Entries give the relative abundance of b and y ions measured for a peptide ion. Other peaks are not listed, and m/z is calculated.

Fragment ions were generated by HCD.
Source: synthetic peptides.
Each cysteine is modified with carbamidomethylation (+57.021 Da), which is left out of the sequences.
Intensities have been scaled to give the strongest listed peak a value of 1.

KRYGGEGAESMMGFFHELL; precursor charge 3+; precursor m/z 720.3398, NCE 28
- 132.102 | 0.421 = y1;
- 245.186 | 0.253 = y2;
- 346.180 | 0.141 = b6^2;
- 374.229 | 0.063 = y3;
- 374.690 | 0.066 = b7^2;
- 410.209 | 0.283 = b8^2;
- 474.730 | 0.761 = b9^2;
- 497.247 | 0.111 = y8^2;
- 511.287 | 0.211 = y4;
- 518.246 | 0.939 = b10^2;
- 562.310 | 0.065 = b5;
- 583.767 | 1.000 = b11^2;
- 649.287 | 0.753 = b12^2;
- 658.356 | 0.208 = y5;
- 677.798 | 0.206 = b13^2;
- 691.352 | 0.202 = b6;
- 748.374 | 0.079 = b7;
- 751.332 | 0.166 = b14^2;
- 805.424 | 0.111 = y6;
- 819.411 | 0.383 = b8;
- 824.866 | 0.127 = b15^2;
- 862.446 | 0.861 = y7;
- 893.395 | 0.141 = b16^2;
- 948.453 | 0.250 = b9;
- 957.917 | 0.343 = b17^2;
- 993.486 | 0.662 = y8;
- 1035.485 | 0.196 = b10;
- 1124.527 | 0.156 = y9;
- 1166.526 | 0.140 = b11;
- 1211.559 | 0.168 = y10

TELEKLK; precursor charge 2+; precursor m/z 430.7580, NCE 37
- 147.113 | 0.871 = y1;
- 231.098 | 1.000 = b2;
- 260.197 | 0.636 = y2;
- 315.713 | 0.041 = y5^2;
- 344.182 | 0.041 = b3;
- 388.292 | 0.633 = y3;
- 517.334 | 0.416 = y4;
- 630.419 | 0.884 = y5;
- 714.403 | 0.024 = b6;
- 759.461 | 0.169 = y6

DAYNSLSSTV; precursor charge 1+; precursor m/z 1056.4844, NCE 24
- 350.135 | 0.054 = b3;
- 464.178 | 0.213 = b4;
- 506.282 | 0.168 = y5;
- 551.210 | 0.528 = b5;
- 593.314 | 0.202 = y6;
- 664.294 | 1.000 = b6;
- 751.326 | 0.864 = b7;
- 838.358 | 0.286 = b8;
- 870.420 | 0.196 = y8;
- 939.405 | 0.346 = b9

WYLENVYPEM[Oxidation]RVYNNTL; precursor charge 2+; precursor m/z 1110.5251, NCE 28
- 233.150 | 0.032 = y2;
- 347.193 | 0.019 = y3;
- 350.150 | 0.763 = b2;
- 463.234 | 0.204 = b3;
- 592.277 | 0.129 = b4;
- 624.299 | 0.023 = y5;
- 626.803 | 0.015 = y10^2;
- 706.320 | 0.090 = b5;
- 708.335 | 0.029 = y11^2;
- 805.388 | 0.265 = b6;
- 879.468 | 0.075 = y7;
- 968.451 | 0.087 = b7;
- 1026.504 | 0.088 = y8;
- 1155.546 | 0.034 = y9;
- 1252.599 | 1.000 = y10;
- 1415.662 | 0.572 = y11;
- 1514.731 | 0.081 = y12;
- 1596.752 | 0.027 = b12;
- 1628.774 | 0.117 = y13;
- 1757.816 | 0.068 = y14;
- 1759.815 | 0.044 = b13;
- 1870.900 | 0.039 = y15

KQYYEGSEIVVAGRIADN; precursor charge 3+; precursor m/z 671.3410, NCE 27
- 133.061 | 0.668 = y1;
- 248.088 | 0.176 = y2;
- 408.222 | 0.140 = y8^2;
- 493.217 | 0.116 = b8^2;
- 549.759 | 0.290 = b9^2;
- 599.293 | 0.284 = b10^2;
- 645.331 | 1.000 = y6;
- 648.827 | 0.149 = b11^2;
- 716.369 | 0.817 = y7;
- 815.437 | 0.843 = y8;
- 856.384 | 0.161 = b7;
- 882.968 | 0.262 = b16^2;
- 914.505 | 0.231 = y9;
- 940.481 | 0.318 = b17^2;
- 985.426 | 0.607 = b8;
- 1098.510 | 0.360 = b9;
- 1197.579 | 0.214 = b10

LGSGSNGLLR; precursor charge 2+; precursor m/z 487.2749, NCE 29
- 171.113 | 0.302 = b2;
- 175.119 | 0.190 = y1;
- 258.145 | 0.065 = b3;
- 288.203 | 0.088 = y2;
- 330.195 | 0.022 = y6^2;
- 401.287 | 0.053 = y3;
- 430.733 | 0.015 = y9^2;
- 458.309 | 0.199 = y4;
- 572.352 | 0.164 = y5;
- 659.383 | 0.240 = y6;
- 716.405 | 0.379 = y7;
- 803.437 | 0.542 = y8;
- 860.458 | 1.000 = y9

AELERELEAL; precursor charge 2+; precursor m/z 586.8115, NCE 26
- 132.102 | 0.361 = y1;
- 201.087 | 0.301 = b2;
- 203.139 | 0.521 = y2;
- 300.161 | 0.039 = b5^2;
- 314.171 | 0.097 = b3;
- 332.182 | 0.038 = y3;
- 364.682 | 0.019 = b6^2;
- 421.224 | 0.076 = b7^2;
- 485.746 | 0.321 = b8^2;
- 486.772 | 0.039 = y8^2;
- 521.264 | 0.134 = b9^2;
- 599.315 | 0.042 = b5;
- 728.357 | 0.140 = b6;
- 730.409 | 0.061 = y6;
- 841.441 | 0.402 = b7;
- 859.452 | 0.142 = y7;
- 970.484 | 1.000 = b8;
- 972.536 | 0.378 = y8;
- 1041.521 | 0.518 = b9

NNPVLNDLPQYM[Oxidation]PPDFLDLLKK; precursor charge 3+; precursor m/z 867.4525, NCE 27
- 147.113 | 0.085 = y1;
- 229.093 | 0.517 = b2;
- 326.146 | 0.113 = b3;
- 425.214 | 0.129 = b4;
- 501.376 | 0.077 = y4;
- 593.348 | 0.782 = y10^2;
- 652.341 | 0.142 = b6;
- 666.865 | 0.100 = y11^2;
- 748.397 | 0.093 = y12^2;
- 860.953 | 0.705 = y14^2;
- 917.495 | 0.137 = y15^2;
- 1032.030 | 0.230 = y17^2;
- 1088.572 | 0.453 = y18^2;
- 1105.564 | 0.612 = b10;
- 1185.688 | 1.000 = y10;
- 1332.723 | 0.096 = y11

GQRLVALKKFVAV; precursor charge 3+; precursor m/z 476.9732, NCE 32
- 118.086 | 1.000 = y1;
- 171.598 | 0.069 = b3^2;
- 186.087 | 0.059 = b2;
- 189.123 | 0.846 = y2;
- 228.140 | 0.048 = b4^2;
- 277.674 | 0.112 = b5^2;
- 313.193 | 0.075 = b6^2;
- 342.188 | 0.297 = b3;
- 346.229 | 0.043 = y6^2;
- 369.735 | 0.025 = b7^2;
- 402.771 | 0.089 = y7^2;
- 433.782 | 0.027 = b8^2;
- 438.289 | 0.110 = y8^2;
- 455.272 | 0.470 = b4;
- 497.830 | 0.290 = b9^2;
- 554.341 | 0.534 = b5;
- 563.355 | 0.223 = y5;
- 571.364 | 0.645 = b10^2;
- 620.898 | 0.987 = b11^2;
- 625.378 | 0.903 = b6;
- 656.417 | 0.960 = b12^2;
- 691.450 | 0.255 = y6;
- 738.462 | 0.604 = b7;
- 804.534 | 0.087 = y7;
- 866.557 | 0.322 = b8;
- 875.571 | 0.064 = y8;
- 994.652 | 0.053 = b9

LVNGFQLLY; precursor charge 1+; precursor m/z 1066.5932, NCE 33
- 182.081 | 0.125 = y1;
- 213.160 | 0.643 = b2;
- 295.165 | 0.376 = y2;
- 327.203 | 0.458 = b3;
- 384.224 | 0.726 = b4;
- 531.293 | 0.616 = b5;
- 536.308 | 0.141 = y4;
- 659.351 | 1.000 = b6;
- 772.435 | 0.679 = b7;
- 885.519 | 0.094 = b8